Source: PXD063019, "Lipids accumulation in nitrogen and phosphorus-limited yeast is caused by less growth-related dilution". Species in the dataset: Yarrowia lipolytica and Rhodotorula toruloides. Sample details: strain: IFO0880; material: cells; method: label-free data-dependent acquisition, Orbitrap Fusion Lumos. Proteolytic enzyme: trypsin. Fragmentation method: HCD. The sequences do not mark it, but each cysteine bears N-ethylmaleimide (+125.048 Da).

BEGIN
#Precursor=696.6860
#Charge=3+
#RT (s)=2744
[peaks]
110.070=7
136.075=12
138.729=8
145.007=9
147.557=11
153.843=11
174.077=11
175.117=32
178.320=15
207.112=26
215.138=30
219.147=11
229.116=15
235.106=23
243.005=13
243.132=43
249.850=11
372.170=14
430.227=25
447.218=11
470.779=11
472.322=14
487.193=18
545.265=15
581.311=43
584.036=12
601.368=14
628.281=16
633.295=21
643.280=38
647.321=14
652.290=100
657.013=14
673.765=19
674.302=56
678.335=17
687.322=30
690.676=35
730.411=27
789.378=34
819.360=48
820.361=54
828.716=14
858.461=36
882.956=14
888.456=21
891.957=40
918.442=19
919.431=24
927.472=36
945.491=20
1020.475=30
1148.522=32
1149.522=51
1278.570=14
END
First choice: SFAPRPSGGAGGTSGAEEIIAR - 0.90
Modifications: none
Elemental formula: C88H142N28O31
Monoisotopic mass: 2087.0396 Da
Precursor mass error: -1.6 ppm
Bonds covered: 8 of 21
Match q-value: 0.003
Source protein: non-specific serine/threonine protein kinase (FGENESH: predicted gene_11.295, A0A0K3CLW8)
Species: Rhodotorula toruloides
Residues the ladder does not order: S1-F2, P4-T13, G15-A16, I19-A21
What each peak is: [(175.117, "y1 +R"), (472.322, "y4 +IIA"), (601.368, "y5 +E"), (730.411, "y6 +E"), (858.461, "y8 +GA"), (945.491, "y9 +S"), (891.957, "y19++"), (927.472, "y20++ +A"), (235.106, "b2 +SF"), (882.956, "y19-H2O++"), (207.112, "a2"), (690.676, "precursor-H2O+++")]